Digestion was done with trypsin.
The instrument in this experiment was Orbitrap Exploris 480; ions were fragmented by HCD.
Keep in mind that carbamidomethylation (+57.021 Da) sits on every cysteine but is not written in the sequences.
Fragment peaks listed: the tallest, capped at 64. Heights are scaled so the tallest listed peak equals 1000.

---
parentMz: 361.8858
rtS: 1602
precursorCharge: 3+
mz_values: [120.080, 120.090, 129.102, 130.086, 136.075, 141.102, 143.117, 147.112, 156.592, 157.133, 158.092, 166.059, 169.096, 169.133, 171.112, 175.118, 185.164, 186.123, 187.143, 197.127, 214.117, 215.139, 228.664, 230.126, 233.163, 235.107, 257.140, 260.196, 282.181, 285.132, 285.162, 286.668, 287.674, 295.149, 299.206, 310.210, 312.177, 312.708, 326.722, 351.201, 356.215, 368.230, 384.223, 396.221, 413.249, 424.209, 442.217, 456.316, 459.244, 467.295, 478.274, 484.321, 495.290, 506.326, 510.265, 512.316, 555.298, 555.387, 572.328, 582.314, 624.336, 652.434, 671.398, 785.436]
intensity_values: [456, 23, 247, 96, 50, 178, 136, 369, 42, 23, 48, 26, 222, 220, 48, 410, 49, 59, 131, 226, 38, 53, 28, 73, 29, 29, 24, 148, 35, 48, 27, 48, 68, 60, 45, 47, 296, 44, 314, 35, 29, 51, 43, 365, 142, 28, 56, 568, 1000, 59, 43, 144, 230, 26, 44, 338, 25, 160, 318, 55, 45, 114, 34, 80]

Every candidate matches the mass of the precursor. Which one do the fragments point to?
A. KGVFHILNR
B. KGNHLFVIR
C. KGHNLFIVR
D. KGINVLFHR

KGINVLFHR, choice D. Ion matches (b and y): 4 for A, 3 for B, 3 for C and 14 for D.

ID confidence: 0.99
Fragment assignments: y3 (459.244); immonium F (120.080); y1 (175.118); b4-17 (396.221); b5 (512.316); y4 (572.328); y2 (312.177); b5-17 (495.290); b2-17 (169.096); b3-18^2 (141.102); a5 (484.321); b4 (413.249); internal-GI-28 (143.117); y6 (785.436); y3^2 (230.126); y2-17 (295.149); b2 (186.123); y3-17 (442.217); y4^2 (286.668); y1-17 (158.092); internal-GI (171.112); internal-FH (285.132); b3 (299.206); internal-GINV (384.223); y8^2 (478.274); y2^2 (156.592); internal-NV (214.117); b3-17 (282.181); y5 (671.398); y4-17 (555.298); internal-FH-28 (257.140)